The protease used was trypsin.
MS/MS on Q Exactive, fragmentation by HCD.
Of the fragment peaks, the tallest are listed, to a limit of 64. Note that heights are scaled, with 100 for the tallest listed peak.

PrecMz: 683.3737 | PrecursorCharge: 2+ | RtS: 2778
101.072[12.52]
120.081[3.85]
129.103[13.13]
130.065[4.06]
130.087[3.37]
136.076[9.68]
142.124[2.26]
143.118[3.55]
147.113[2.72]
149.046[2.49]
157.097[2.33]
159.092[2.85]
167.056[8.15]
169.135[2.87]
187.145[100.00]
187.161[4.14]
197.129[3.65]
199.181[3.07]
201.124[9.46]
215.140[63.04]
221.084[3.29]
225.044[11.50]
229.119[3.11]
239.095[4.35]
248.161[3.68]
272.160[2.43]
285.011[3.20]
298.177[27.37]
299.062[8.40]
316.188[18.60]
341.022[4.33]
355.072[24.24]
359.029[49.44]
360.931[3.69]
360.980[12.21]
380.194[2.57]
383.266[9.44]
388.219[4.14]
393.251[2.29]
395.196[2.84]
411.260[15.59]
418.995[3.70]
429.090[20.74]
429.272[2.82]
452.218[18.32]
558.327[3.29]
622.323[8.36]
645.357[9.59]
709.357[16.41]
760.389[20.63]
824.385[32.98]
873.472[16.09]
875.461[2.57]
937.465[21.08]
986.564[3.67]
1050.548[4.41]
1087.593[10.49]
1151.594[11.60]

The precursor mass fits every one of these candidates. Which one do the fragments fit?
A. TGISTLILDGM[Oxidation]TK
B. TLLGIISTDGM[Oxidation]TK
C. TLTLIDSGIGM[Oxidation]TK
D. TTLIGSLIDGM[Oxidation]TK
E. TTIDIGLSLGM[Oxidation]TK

Final answer: C, TLTLIDSGIGM[Oxidation]TK.

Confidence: 0.99
Fragment assignments: 187.145 a2, 215.140 b2, 824.385 y8, 298.177 b3-18, 937.465 y9, 760.389 y8-64, 316.188 b3, 452.218 y4, 709.357 y7, 873.472 y9-64, 411.260 b4-18, 129.103 y1-18, 1151.594 y11, 645.357 y7-64, 201.124 ID-28 internal, 622.323 y6, 1050.548 y10, 388.219 y4-64, 248.161 y2, 197.129 b2-18, 130.087 y1-17, 558.327 y6-64, 229.119 ID internal, 395.196 y3, 429.272 b4, 147.113 y1